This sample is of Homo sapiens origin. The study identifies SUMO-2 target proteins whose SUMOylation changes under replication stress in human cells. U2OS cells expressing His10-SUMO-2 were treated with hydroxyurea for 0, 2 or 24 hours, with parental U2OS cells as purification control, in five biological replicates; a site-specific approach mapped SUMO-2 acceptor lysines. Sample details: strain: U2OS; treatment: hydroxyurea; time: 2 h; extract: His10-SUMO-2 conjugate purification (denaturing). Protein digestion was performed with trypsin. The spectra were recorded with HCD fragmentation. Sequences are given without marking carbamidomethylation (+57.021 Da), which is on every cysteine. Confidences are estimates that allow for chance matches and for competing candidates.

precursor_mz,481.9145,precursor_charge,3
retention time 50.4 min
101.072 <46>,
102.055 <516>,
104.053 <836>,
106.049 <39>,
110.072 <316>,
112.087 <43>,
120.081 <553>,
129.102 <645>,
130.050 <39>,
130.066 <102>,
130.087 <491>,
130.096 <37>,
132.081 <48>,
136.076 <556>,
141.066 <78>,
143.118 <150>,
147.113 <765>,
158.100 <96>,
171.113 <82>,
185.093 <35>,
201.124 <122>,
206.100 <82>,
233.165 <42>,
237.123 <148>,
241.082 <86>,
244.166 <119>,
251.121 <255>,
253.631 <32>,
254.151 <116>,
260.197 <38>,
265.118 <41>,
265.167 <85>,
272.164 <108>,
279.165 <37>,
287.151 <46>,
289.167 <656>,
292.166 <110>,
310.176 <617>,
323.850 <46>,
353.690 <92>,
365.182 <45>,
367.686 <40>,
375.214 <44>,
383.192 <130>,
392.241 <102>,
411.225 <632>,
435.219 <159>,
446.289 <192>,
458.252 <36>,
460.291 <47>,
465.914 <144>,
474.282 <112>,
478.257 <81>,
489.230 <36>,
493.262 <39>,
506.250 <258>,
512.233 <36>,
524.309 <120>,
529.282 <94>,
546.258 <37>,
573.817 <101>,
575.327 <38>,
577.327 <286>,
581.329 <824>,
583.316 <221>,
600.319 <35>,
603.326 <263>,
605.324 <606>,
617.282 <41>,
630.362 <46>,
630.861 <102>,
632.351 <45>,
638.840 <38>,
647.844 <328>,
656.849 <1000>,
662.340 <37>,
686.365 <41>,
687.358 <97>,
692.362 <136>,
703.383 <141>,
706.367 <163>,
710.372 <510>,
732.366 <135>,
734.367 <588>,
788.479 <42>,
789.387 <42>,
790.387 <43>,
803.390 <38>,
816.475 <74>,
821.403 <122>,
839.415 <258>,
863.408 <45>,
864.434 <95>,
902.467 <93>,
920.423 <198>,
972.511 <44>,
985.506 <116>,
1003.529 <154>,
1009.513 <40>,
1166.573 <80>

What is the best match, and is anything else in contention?
* MFRAVEEGLTYK | 0.99

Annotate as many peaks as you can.
102.055  imm. E
104.053  imm. M
112.087  imm. R-NH3
120.081  imm. F
129.102  y1-H2O
130.087  y1-NH3
136.076  imm. Y
143.118  int. AV-CO
147.113  y1
171.113  int. AV
237.123  int. TY-CO
251.121  a2
253.631  b4++
265.118  int. TY
292.166  y2-H2O
310.176  y2
367.686  b6++
375.214  int. FRA
411.225  y3
435.219  b3
474.282  int. FRAV
478.257  a4
489.230  b4-NH3
506.250  b4
524.309  y4
577.327  a5
581.329  y5
583.316  y10++
605.324  b5
647.844  y11-H2O++
656.849  y11++
692.362  y6-H2O
706.367  a6
710.372  y6
734.367  b6
821.403  y7-H2O
839.415  y7
863.408  b7
920.423  b8
1009.513  y9

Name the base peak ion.
For m/z 656.849, the assignment is y11++: the last 11 residues (FRAVEEGLTYK), charge 2+.

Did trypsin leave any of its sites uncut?
Cleavage was missed after R3, for a total of 1.

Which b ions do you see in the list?
b3, b4, b5, b6, b7 and b8.